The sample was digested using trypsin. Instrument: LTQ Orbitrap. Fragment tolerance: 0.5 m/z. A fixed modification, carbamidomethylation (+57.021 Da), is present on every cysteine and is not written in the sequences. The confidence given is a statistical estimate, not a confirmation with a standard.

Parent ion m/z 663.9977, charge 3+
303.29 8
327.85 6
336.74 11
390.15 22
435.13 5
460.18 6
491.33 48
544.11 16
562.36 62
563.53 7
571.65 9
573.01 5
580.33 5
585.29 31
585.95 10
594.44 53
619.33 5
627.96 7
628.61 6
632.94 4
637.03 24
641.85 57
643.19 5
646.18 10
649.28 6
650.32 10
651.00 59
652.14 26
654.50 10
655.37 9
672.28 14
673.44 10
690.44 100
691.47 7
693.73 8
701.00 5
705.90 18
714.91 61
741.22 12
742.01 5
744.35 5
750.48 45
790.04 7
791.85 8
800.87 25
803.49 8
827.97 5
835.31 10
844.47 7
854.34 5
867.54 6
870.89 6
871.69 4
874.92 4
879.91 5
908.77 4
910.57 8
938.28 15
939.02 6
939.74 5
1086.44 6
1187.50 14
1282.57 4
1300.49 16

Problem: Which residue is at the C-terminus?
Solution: That is arginine (R).

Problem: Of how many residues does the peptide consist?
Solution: 19 residues long.

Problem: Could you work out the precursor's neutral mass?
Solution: 1988.971 Da, from (m/z − 1.00728) × 3.

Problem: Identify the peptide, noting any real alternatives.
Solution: LGAGLRQDCDTIQATSAGR
Certainty: near certain

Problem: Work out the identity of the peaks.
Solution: 303.29 = y3, 390.15 = y4, 491.33 = y5, 562.36 = y6, 690.44 = y7, 803.49 = y8, 790.04 = y14 2+, 874.92 = y16 2+, 910.57 = y17 2+, 939.02 = y18 2+, 1086.44 = b10, 544.11 = b10 2+, 1187.50 = b11, 594.44 = b11 2+, 1300.49 = b12, 651.00 = b12 2+, 714.91 = b13 2+, 750.48 = b14 2+, 800.87 = b15 2+, 844.47 = b16 2+, 879.91 = b17 2+, 672.28 = y7-H2O, 585.29 = b11-H2O 2+, 641.85 = b12-H2O 2+, 705.90 = b13-H2O 2+, 835.31 = b16-H2O 2+, 563.53 = y6 isotope, 691.47 = y7 isotope

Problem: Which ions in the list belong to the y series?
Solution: y3, y4, y5, y6, y7, y8, y14, y16, y17 and y18.

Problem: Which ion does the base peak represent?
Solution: Ion: y7. m/z: 690.44. Corresponds to the last 7 residues (QATSAGR), charge 1+.

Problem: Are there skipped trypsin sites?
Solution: Missed sites: 1, after R6.